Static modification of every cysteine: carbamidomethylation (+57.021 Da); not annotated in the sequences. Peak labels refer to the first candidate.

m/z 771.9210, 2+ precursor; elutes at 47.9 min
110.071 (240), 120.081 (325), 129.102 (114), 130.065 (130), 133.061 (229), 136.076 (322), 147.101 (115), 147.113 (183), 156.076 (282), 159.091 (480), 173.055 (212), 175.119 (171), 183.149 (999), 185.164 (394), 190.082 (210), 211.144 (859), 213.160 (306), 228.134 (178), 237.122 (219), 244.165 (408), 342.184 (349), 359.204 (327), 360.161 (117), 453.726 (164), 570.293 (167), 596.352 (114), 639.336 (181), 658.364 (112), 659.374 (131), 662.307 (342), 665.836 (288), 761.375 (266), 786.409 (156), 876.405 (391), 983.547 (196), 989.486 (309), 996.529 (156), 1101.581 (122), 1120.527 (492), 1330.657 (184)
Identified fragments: y1 +K = 147.113, y6 = 662.307, y7 +V = 761.375, y8 +D = 876.405, y9 +L = 989.486, y10 +M = 1120.527, y12 +PI = 1330.657, y12(2+) = 665.836, b2 +VL = 213.160, y1-H2O = 129.102, a2 = 185.164, internal PIM = 342.184, internal MLD = 360.161, internal PIMLD = 570.293
Match: VLPIMLDVGTNNEK
Confidence: 90%
Close rivals: n/a
Modifications: none
Molecular formula: C67H115N17O22S
Error: +9.8 ppm
Matched intensity: 36%
Bond coverage: 7 of 13
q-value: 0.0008
Measured neutral mass: 1541.827 Da
Order taken from the database: V1-L2, P3-I4, G9-E13

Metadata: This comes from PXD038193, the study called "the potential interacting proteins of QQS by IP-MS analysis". Organism of origin: Arabidopsis thaliana. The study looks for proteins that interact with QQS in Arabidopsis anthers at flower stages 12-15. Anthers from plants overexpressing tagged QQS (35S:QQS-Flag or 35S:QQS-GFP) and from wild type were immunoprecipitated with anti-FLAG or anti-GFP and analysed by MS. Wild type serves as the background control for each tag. Experimental condition: material: anthers; time: flower stage 12-15; genotype: QQS overexpression (35S:QQS-GFP); extract: anti-GFP immunoprecipitation. Protease used: trypsin. The peptide ions were fragmented by HCD; the mass spectrometer was LTQ.